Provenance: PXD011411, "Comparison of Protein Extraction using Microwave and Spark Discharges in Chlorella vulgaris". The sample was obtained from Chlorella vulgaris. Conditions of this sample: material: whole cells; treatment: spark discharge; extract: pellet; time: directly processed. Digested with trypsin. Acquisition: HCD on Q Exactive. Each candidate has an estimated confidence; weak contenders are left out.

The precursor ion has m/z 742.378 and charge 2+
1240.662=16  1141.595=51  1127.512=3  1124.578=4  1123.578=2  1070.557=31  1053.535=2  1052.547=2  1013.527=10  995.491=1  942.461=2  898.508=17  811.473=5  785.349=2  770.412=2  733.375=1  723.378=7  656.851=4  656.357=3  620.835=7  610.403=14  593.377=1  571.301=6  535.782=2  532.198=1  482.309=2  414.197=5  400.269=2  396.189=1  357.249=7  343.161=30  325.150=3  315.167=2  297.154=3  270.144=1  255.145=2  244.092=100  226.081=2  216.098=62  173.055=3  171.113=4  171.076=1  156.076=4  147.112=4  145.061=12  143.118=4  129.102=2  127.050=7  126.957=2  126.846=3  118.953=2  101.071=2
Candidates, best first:
#1 (+57.02)-DAVAGDSSNPRPLK (65%)
#2 D(+57.02)AVAGDSSNPRPLK (25%)
Same sequence; the site is what is uncertain.
From protein: Uncharacterized protein (D9Q98_002316, A0A9D4TW54)
Protein's organism: Chlorella vulgaris
Measured neutral mass: 1482.741 Da
Labelled peaks, assuming the first: 244.092 (b2) | 216.098 (a2) | 1141.595 (y11) | 1070.557 (y10) | 343.161 (b3) | 898.508 (y8) | 1240.662 (y12) | 610.403 (y5) | 145.061 (a1) | 1013.527 (y9) | 620.835 (y12++) | 357.249 (y3) | 571.301 (y11++) | 414.197 (b4) | 811.473 (y7) | 1124.578 (y11-NH3) | 147.112 (y1) | 143.118 (internal AV-CO) | 171.113 (internal AV) | 656.357 (y13++) | 325.150 (b3-H2O) | 173.055 (b1) | 1127.512 (b11) | 535.782 (y10++) | 129.102 (y1-H2O) | 1053.535 (y10-NH3) | 1052.547 (y10-H2O) | 226.081 (b2-H2O) | 315.167 (a3) | 1123.578 (y11-H2O) | 733.375 (precursor-H2O++) | 396.189 (b4-H2O) | 593.377 (y5-NH3)